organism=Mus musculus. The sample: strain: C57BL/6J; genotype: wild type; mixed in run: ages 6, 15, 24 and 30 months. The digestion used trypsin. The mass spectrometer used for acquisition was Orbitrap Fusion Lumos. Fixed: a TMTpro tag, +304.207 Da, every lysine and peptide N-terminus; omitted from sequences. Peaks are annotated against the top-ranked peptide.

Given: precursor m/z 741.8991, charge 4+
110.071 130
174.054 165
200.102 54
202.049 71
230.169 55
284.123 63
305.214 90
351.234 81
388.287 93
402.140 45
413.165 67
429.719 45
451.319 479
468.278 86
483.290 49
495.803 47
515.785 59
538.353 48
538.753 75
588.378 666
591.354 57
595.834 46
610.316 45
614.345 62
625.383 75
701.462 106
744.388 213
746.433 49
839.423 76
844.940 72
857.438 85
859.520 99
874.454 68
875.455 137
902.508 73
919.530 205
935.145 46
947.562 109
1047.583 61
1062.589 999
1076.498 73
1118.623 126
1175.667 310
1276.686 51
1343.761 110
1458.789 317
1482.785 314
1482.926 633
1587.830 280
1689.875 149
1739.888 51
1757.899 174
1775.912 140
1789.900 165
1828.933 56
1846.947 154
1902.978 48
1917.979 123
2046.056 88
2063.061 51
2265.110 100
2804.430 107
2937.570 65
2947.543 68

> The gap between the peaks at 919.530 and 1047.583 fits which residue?
The residue mass of glutamine (Q) is 128.059, which matches the gap of 128.053.

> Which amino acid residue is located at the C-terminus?
Residue: lysine (K).

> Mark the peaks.
y1 +K (451.319) | y2 +H (588.378) | y3 +L (701.462) | y3²⁺ (351.234) | y4 +W[+31.9898] (919.530) | y5 +Q (1047.583) | y6 +A (1118.623) | y8 +SA (1276.686) | y13 (1789.900) | y14 +I (1902.978) | b5 (947.562) | b6 +D (1062.589) | b7 +I (1175.667) | b9 +PA (1343.761) | b10 +D (1458.789) | b11 +E (1587.830) | b12²⁺ +T (844.940) | b13 +S (1775.912) | b14 +A (1846.947) | b15 +A (1917.979) | b16 +Q (2046.056) | y4-NH3 (902.508) | y5-NH3²⁺ (515.785) | b2-NH3 (591.354) | b13-H2O (1757.899) | b14-H2O (1828.933) | prec²⁺ (1482.785) | internal AQ (200.102) | internal PAD (284.123) | internal PADE (413.165) | imm(H) (110.071) | intact tag (305.214)

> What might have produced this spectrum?
RFPLEDIPADETSAAQW[+31.9898]LHK 90%

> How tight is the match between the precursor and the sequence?
We calculate m/z 741.8982, so the error is +1.2 ppm.

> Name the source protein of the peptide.
1-acyl-sn-glycerol-3-phosphate acyltransferase gamma (Agpat3, Q9D517), residues 257 to 276.

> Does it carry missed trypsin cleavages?
The sequence shows 1: after R1.